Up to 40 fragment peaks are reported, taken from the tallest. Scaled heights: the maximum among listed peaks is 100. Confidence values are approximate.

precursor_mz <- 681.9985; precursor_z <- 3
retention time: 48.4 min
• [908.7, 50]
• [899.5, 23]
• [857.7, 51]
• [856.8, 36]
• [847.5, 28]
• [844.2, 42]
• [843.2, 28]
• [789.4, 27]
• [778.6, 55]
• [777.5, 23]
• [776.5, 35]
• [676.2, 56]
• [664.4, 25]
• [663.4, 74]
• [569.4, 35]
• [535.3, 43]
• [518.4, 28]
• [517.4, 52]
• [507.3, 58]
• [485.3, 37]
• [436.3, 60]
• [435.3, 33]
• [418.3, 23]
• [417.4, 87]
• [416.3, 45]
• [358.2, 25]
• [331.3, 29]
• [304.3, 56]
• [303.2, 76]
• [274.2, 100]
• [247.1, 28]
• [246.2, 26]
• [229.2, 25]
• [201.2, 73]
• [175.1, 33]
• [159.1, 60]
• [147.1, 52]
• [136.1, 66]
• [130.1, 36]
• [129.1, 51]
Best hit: EVEMGPFKHTVDDGLDVR (90%)
PTMs: none; Formula: C88H138N24O30S; Monoisotopic mass: 2042.9731 Da; Error: +0.3 ppm; Share of listed intensity explained: 28%; Bonds covered: 6 of 17; Taxon: Homo sapiens
Identified fragments:
- 175.1: y1
- 201.2: a2
- 229.2: b2
- 274.2: y2
- 358.2: b3
- 676.2: precursor-H2O^3
- 778.6: y14^2
- 789.4: y7
- 844.2: y15^2
- 899.5: y16-H2O^2
- 908.7: y16^2

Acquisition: The sample analysed here came from Homo sapiens. The study asks whether the two splice isoforms of CDC42, the ubiquitous (CDC42u) and the brain isoform (CDC42b), bind different partners. GFP-tagged constitutively active forms of each isoform, and a GFP-only control, were expressed in HEK cells and pulled down with GFP-Trap beads. Co-precipitated proteins were identified by LC-MS/MS with 4 replicates per condition. Experimental condition: strain: HEK; material: cell lysate; extract: GFP-Trap immunoprecipitation, on-bead trypsin/LysC digest; time: 2 days after transfection. The peptides result from digestion with trypsin. Peptides were fragmented with HCD and the spectra were recorded on Orbitrap Fusion. Fragment m/z values are accurate only to about 0.5.